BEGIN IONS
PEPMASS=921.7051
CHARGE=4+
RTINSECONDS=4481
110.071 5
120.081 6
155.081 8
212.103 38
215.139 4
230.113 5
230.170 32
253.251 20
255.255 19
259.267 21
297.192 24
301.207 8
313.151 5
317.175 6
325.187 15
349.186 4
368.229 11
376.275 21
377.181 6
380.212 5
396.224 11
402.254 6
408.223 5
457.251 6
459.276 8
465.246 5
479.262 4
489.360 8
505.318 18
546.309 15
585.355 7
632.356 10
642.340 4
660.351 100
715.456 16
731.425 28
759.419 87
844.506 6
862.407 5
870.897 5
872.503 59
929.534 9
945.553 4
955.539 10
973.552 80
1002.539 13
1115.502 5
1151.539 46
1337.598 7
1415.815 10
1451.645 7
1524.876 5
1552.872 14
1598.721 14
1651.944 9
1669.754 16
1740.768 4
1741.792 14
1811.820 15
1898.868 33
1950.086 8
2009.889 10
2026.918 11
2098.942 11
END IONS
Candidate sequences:
1) [+229.1629]-ATGSNVITPGGLASMAQSAAAFNADC[+45.9877]PREDEK[+229.1629] 90%
From protein: SMP domain-containing protein (KIW84_065611, A0A9D4WHP1)
Precursor neutral mass: 3682.791 Da
Peak identities:
- 120.081: immonium F
- 155.081: PG internal
- 212.103: PGG internal
- 215.139: IT internal
- 230.113: SAA internal
- 230.170: intact tag
- 301.207: b1
- 313.151: TPGG internal
- 325.187: PGGL internal
- 376.275: y1
- 396.224: PGGLA internal
- 402.254: b2
- 459.276: b3
- 505.318: y2
- 546.309: b4
- 632.356: a5
- 642.340: b5-18
- 660.351: b5
- 731.425: a6
- 759.419: b6
- 844.506: a7
- 870.897: y13^2
- 872.503: b7
- 945.553: a8
- 955.539: b8-18
- 973.552: b8
- 1002.539: y6
- 1151.539: y7
- 1337.598: y9
- 1451.645: y10
- 1598.721: y11
- 1669.754: y12
- 1811.820: y14
- 1898.868: y15
- 2009.889: y16-17
- 2026.918: y16

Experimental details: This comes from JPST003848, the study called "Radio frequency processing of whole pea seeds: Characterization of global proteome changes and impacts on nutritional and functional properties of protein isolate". The sample was sourced from Lathyrus oleraceus subsp. oleraceus. Sample conditions: material: seed protein isolate. Proteolytic enzyme: trypsin. Acquisition was done on Q Exactive.